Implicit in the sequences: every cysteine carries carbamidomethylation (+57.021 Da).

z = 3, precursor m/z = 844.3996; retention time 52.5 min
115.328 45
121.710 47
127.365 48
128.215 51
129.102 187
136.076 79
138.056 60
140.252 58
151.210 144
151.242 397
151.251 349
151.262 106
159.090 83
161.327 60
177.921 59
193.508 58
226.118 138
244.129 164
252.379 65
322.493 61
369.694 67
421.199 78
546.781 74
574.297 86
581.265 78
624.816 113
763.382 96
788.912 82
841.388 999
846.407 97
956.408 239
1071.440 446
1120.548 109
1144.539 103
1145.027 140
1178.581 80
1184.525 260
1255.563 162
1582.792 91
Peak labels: y4 = 581.265, y6 = 841.388, y6 2+ = 421.199, y7 = 956.408, y8 = 1071.440, y9 = 1184.525, y10 = 1255.563, y19 2+ = 1144.539, b2 = 244.129, b9 = 1120.548, b2-H2O = 226.118, imm(Y) = 136.076, imm(W) = 159.090
Hits: {"DKWDQYKGVGVALDDPYENYR": 0.90}
Precursor mass error: +0.2 ppm; Intensity explained: 52%; Cleavages seen: 8 of 20; Taxon: Homo sapiens; Residues whose order the peaks leave open: D1-K2, W3-V9, G10-V11, P16-Y17, E18-R21

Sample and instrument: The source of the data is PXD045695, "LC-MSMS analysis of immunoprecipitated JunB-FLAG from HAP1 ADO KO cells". Species: Homo sapiens. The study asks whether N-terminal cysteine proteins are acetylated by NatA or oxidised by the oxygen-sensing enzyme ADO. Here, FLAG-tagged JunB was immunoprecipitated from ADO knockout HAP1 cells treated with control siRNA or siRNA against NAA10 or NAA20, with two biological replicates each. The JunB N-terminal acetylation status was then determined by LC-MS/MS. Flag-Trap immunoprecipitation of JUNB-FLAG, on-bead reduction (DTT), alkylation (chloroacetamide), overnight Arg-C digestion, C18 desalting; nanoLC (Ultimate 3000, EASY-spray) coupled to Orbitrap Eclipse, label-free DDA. Sample conditions: strain: HAP1; material: cells; genotype: ADO knockout, transfected with JUNB-FLAG plasmid; health: chronic myelogenous leukemia derived cell line; treatment: non-targeting control siRNA; dose: 25 nM siRNA; medium: IMDM; extract: JUNB-FLAG immunoprecipitation (Flag-Trap), Arg-C digest. The instrument in this experiment was Orbitrap Eclipse; ions were fragmented by HCD.